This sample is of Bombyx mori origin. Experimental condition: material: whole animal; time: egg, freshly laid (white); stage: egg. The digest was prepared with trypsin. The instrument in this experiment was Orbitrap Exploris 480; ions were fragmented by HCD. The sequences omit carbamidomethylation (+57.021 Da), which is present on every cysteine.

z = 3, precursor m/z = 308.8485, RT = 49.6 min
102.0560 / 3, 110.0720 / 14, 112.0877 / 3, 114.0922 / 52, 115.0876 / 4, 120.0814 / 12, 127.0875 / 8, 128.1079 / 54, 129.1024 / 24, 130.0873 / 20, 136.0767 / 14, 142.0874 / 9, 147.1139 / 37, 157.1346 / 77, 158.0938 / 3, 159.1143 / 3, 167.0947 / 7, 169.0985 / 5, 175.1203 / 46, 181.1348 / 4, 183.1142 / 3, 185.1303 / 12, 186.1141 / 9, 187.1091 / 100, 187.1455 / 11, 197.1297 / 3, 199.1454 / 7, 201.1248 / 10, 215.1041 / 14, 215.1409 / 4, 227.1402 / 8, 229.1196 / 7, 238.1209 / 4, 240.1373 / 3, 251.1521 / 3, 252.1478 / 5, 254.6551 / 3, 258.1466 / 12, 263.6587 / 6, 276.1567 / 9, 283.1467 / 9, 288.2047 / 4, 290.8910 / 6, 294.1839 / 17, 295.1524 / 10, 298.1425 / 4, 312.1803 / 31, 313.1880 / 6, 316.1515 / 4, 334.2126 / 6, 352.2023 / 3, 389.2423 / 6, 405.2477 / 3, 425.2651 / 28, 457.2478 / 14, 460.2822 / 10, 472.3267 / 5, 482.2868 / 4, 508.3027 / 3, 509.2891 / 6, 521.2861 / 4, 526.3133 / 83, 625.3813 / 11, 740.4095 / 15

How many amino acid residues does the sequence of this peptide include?
It has 8 residues.

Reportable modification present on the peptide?
None to report.

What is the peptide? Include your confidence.
AIDVTLHR
Estimated confidence: 0.99
Also possible: none found

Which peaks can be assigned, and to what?
175.1203 [y1 +R], 312.1803 [y2 +H], 425.2651 [y3 +L], 526.3133 [y4 +T], 263.6587 [y4^2+], 625.3813 [y5 +V], 740.4095 [y6 +D], 185.1303 [b2 +AI], 158.0938 [y1-17], 295.1524 [y2-17], 508.3027 [y4-18], 509.2891 [y4-17], 254.6551 [y4-18^2+], 157.1346 [a2], 298.1425 [int(DVT-18)], 316.1515 [int(DVT)], 352.2023 [int(TLH)], 110.0720 [immonium H], 112.0877 [immonium R-17]

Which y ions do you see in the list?
y1, y2, y3, y4, y5 and y6.